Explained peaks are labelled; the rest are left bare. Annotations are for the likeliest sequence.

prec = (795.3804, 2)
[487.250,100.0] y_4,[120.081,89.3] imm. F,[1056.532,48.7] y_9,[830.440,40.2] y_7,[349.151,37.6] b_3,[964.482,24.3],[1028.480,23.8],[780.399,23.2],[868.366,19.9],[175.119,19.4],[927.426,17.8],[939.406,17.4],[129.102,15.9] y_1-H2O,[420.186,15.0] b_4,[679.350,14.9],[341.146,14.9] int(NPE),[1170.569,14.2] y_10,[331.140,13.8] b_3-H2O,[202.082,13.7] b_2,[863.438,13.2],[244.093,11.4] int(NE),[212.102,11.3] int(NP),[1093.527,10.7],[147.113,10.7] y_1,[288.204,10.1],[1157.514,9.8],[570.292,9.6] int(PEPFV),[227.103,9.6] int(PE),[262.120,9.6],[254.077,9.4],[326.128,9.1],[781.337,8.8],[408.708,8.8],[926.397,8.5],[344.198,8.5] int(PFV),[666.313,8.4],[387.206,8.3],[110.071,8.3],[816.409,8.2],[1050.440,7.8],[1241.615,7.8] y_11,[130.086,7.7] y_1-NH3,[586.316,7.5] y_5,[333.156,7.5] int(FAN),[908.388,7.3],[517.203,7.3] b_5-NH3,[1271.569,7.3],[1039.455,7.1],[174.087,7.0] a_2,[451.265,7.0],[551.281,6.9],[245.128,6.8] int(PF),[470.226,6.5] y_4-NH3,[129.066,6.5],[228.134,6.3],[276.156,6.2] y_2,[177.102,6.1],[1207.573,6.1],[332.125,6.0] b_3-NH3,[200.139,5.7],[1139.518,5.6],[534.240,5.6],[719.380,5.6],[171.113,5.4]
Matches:
1) NSFANPEPFVPNEK (confidence 0.99)
PTMs: none | Molecular formula: C72H104N18O23 | Error: -3.7 ppm | Bonds covered: 9 of 13 | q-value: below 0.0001 | Precursor neutral mass: 1588.746 Da | Residues whose order the peaks leave open: N1-S2, P6-E7, P8-F9, P11-N12

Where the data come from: The sample was obtained from Maribacter sp. MAR_2009_72. Conditions of this sample: strain: MAR_2009_72 (DSM 29384); material: cells; medium: HaHa_100V with 0.3 g/L casamino acids; treatment: galactose; dose: 2 g/L; time: harvest at OD600 0.25. Proteins were cut into peptides with trypsin. Acquisition: HCD on Q Exactive HF.